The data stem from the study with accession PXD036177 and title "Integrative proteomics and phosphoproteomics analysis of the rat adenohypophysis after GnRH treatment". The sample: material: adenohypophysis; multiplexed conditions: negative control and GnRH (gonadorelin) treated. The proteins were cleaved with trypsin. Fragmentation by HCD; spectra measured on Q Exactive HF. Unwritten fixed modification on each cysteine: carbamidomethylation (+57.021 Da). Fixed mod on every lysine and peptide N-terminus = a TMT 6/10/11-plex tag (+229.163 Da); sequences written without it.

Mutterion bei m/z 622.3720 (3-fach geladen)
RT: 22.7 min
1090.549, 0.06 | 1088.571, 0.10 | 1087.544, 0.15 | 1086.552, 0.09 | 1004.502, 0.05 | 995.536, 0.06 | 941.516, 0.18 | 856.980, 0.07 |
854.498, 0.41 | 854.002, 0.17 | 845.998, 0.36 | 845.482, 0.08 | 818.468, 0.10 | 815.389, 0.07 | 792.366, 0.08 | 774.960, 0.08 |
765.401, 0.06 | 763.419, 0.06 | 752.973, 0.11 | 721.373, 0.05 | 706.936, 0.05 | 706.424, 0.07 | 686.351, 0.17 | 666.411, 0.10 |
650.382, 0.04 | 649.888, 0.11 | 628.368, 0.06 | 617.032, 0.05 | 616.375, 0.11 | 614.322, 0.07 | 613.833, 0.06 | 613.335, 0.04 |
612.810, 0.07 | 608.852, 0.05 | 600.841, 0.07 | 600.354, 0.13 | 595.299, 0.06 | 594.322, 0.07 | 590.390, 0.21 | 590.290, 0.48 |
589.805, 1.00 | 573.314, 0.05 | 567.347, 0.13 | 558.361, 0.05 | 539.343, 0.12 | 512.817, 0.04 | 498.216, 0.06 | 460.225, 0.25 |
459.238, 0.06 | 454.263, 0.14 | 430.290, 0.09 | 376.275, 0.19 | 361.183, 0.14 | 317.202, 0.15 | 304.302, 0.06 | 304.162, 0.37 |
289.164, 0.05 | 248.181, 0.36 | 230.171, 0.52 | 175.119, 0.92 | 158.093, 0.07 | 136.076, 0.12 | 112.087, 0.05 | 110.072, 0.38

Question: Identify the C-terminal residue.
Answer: Arginine [R].

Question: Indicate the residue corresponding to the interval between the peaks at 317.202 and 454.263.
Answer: Observed difference: 137.061. Matching residue: histidine (H). Residue mass: 137.059.

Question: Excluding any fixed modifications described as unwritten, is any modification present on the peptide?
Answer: No, none.

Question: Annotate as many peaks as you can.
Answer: {"175.12": "y(1)", "361.18": "y(3)", "686.35": "y(6)", "600.35": "y(9)++", "649.89": "y(10)++", "706.42": "y(11)++", "774.96": "y(12)++", "317.20": "b(1)", "454.26": "b(2)", "567.35": "b(3)", "666.41": "b(4)", "590.39": "b(7)++", "752.97": "b(10)++", "846.00": "b(12)++", "158.09": "y(1)-NH3", "539.34": "a(3)", "616.38": "precursor-H2O+++", "110.07": "immonium H", "112.09": "immonium R-NH3", "230.17": "tag ion"}

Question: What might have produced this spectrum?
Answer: SHLVGVKPVEADR
Confidence: 0.99

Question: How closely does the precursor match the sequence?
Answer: Calculation gives m/z 622.3718, hence an error of +0.3 ppm.

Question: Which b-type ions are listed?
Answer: b1, b2, b3, b4, b7, b10 and b12.

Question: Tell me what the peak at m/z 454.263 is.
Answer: It is b(2) at m/z 454.263: the first 2 residues (SH), charge 1+.